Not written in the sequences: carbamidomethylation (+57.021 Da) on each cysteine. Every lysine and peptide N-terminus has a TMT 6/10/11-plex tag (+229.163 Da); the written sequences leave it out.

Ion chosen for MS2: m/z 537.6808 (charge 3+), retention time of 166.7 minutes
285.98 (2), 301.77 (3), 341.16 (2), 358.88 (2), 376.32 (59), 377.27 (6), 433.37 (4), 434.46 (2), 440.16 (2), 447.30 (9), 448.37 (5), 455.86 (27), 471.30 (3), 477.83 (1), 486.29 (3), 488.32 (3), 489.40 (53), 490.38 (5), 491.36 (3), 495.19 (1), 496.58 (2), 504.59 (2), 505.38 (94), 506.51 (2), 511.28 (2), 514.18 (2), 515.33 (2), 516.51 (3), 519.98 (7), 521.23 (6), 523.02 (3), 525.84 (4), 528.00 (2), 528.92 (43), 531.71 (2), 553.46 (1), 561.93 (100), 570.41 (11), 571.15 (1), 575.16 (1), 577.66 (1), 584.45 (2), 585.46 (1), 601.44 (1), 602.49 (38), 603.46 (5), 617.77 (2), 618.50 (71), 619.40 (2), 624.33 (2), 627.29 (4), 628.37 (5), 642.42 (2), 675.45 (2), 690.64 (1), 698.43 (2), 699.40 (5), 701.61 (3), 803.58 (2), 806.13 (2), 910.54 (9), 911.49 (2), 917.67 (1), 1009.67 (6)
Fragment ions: 301.77 is y3++, 376.32 is y1+, 377.27 is y1+ iso1, 455.86 is b6++, 489.40 is y2+, 490.38 is y2+ iso1, 505.38 is b7++, 561.93 is b8++, 570.41 is b3+, 584.45 is y3-H2O+, 602.49 is y3+, 603.46 is y3+ iso1, 618.50 is b9++, 701.61 is y4+, 910.54 is b6+, 911.49 is b6+ iso1, 1009.67 is b7+
Rank 1: INIPNEVLLK [very strong]
Mods: only the fixed ones
Chemical formula: C69[13C]8H133N15[15N]2O19
Calculated mass: 1610.0173 Da
Mass error: +2.0 ppm
Explained intensity: 75%
Bond coverage: 5 of 9
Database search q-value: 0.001
From protein: Zinc finger protein 518A (ZNF518A, Q6AHZ1)
Location: 55-64
Taxon: Homo sapiens
Observed mass: 1610.021 Da
Order taken from the database: I1-I3, P4-E6

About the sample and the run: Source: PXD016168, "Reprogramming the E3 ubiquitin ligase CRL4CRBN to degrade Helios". The sample was prepared from Homo sapiens. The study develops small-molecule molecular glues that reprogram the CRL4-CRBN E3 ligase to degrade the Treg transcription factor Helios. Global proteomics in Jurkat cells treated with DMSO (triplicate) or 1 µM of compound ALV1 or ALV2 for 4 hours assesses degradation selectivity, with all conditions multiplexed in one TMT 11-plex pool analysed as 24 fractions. Sample conditions: run type: fraction series; strain: Jurkat; material: cells; health: T-cell acute lymphoblastic leukemia cell line; time: 4 hours; tmt channels: vehicle (DMSO) x3, ALV1 1 µM, ALV2 1 µM; fraction: 10. Proteins were proteolysed with trypsin. How were the spectra acquired? On Orbitrap Fusion Lumos, using CID. Expect fragment mass errors of up to 0.5 m/z.